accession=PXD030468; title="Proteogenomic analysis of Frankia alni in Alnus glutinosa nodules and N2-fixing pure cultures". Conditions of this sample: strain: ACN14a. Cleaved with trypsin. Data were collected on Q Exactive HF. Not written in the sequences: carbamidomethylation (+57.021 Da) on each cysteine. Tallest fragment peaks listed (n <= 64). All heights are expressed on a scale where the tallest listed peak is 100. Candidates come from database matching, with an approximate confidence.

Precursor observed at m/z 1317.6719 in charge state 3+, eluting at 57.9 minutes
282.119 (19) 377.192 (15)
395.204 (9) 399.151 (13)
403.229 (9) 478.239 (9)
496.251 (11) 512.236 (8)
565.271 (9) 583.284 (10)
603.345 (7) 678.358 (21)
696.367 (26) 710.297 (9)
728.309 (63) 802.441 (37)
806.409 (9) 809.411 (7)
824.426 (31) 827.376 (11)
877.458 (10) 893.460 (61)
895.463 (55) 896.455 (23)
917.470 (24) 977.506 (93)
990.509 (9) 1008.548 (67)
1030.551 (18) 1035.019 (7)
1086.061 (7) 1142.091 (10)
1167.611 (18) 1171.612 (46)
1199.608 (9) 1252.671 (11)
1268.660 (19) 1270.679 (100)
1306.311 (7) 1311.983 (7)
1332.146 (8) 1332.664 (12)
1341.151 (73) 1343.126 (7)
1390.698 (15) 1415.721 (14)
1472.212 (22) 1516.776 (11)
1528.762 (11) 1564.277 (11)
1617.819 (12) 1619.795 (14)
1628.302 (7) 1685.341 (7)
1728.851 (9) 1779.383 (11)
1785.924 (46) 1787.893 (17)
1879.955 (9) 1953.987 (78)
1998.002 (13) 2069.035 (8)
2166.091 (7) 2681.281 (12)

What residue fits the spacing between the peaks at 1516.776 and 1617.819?
They sit 101.043 apart, and that matches threonine (T) (residue mass 101.048).

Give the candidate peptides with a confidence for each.
#1 GHSITSLQAIYVPADDLTDPAPATTFTHLDAQTVLDR 90%

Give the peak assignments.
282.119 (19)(b3) 377.192 (15)(b4-H2O)
395.204 (9)(b4) 399.151 (13)(PADD internal)
403.229 (9)(y3) 478.239 (9)(b5-H2O)
496.251 (11)(b5) 512.236 (8)(PADDL internal)
565.271 (9)(b6-H2O) 583.284 (10)(b6)
603.345 (7)(y5) 678.358 (21)(b7-H2O)
696.367 (26)(b7) 710.297 (9)(?)
728.309 (63)(?) 802.441 (37)(y7)
806.409 (9)(b8-H2O) 809.411 (7)(y14^2)
824.426 (31)(b8) 827.376 (11)(?)
877.458 (10)(b9-H2O) 893.460 (61)(y16^2)
895.463 (55)(b9) 896.455 (23)(?)
917.470 (24)(y8) 977.506 (93)(y18^2)
990.509 (9)(?) 1008.548 (67)(b10)
1030.551 (18)(y9) 1035.019 (7)(y19^2)
1086.061 (7)(?) 1142.091 (10)(y21^2)
1167.611 (18)(y10) 1171.612 (46)(b11)
1199.608 (9)(y22^2) 1252.671 (11)(b12-H2O)
1268.660 (19)(y11) 1270.679 (100)(b12)
1306.311 (7)(?) 1311.983 (7)(parent-NH3^3)
1332.146 (8)(y25-H2O^2) 1332.664 (12)(?)
1341.151 (73)(y25^2) 1343.126 (7)(?)
1390.698 (15)(y26^2) 1415.721 (14)(y12)
1472.212 (22)(y27^2) 1516.776 (11)(y13)
1528.762 (11)(y28^2) 1564.277 (11)(y29^2)
1617.819 (12)(y14) 1619.795 (14)(y30-NH3^2)
1628.302 (7)(y30^2) 1685.341 (7)(?)
1728.851 (9)(?) 1779.383 (11)(?)
1785.924 (46)(y16) 1787.893 (17)(?)
1879.955 (9)(?) 1953.987 (78)(y18)
1998.002 (13)(b19) 2069.035 (8)(y19)
2166.091 (7)(b21) 2681.281 (12)(y25)

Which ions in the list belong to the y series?
y3, y5, y7, y8, y9, y10, y11, y12, y13, y14, y16, y18, y19, y21, y22, y25, y26, y27, y28, y29 and y30.

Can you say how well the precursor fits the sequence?
Calculated m/z 1317.6639 implies an error of +6.1 ppm.

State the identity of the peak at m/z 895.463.
The ion at m/z 895.463 is b9, corresponding to the first 9 residues (GHSITSLQA), charge 1+.

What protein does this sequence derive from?
ATP synthase subunit beta (atpD, Q0RDB4), residues 307 to 343.